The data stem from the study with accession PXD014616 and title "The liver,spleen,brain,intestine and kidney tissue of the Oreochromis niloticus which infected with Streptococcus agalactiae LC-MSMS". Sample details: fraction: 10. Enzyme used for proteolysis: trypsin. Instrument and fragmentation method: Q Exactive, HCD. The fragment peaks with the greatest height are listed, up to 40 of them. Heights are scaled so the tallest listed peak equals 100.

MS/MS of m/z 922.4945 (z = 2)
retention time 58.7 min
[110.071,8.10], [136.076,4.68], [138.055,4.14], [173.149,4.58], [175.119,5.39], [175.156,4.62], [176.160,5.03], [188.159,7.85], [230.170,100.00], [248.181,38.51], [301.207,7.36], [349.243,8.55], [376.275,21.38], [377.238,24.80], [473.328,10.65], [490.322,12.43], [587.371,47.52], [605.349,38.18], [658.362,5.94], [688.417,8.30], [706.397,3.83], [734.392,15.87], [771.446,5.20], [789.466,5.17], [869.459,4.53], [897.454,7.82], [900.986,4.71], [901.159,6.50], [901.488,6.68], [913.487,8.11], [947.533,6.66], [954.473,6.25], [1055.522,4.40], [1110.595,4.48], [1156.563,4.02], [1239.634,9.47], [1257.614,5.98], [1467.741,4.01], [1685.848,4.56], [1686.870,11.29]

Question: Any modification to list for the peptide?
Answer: Yes. The peptide carries the following: a TMT 6/10/11-plex tag on the N-terminus and a TMT 6/10/11-plex tag on K12.

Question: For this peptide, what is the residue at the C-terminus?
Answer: Lysine (K)

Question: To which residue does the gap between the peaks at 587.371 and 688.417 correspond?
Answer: That is a gap of 101.046, so it matches threonine (T) (residue mass 101.048).

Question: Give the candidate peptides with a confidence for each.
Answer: [+229.1629]-FLDEYGTTTPNK[+229.1629]
Match confidence: almost certain

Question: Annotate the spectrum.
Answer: 376.275 [y1], 587.371 [y3], 688.417 [y4], 789.466 [y5], 947.533 [y7], 1110.595 [y8], 1239.634 [y9], 1467.741 [y11], 377.238 [b1], 490.322 [b2], 605.349 [b3], 734.392 [b4], 897.454 [b5], 954.473 [b6], 1055.522 [b7], 1156.563 [b8], 1257.614 [b9], 771.446 [y5-H2O], 349.243 [a1], 706.397 [a4], 869.459 [a5], 913.487 [p-H2O^2], 136.076 [Y immonium], 230.170 [tag ion]

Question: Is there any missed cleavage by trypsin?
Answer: Zero.